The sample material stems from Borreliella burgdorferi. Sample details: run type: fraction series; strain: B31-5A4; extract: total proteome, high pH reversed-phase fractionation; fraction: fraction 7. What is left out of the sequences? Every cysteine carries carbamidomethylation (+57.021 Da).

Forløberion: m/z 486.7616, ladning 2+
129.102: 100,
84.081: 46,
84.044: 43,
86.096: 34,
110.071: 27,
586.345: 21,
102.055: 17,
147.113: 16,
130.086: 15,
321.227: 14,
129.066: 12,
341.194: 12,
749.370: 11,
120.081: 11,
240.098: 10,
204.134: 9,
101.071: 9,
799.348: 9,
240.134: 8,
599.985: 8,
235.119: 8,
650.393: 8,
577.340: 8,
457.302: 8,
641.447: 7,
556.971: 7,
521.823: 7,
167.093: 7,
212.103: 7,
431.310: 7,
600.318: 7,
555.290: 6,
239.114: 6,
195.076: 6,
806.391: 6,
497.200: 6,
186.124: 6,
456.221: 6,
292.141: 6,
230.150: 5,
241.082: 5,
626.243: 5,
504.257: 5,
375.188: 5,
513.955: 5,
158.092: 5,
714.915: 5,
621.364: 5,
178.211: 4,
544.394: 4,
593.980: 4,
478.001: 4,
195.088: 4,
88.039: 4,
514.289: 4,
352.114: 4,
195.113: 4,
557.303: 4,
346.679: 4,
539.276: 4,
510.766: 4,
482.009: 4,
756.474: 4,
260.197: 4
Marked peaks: no ion series assigned
Putative peptide: not identified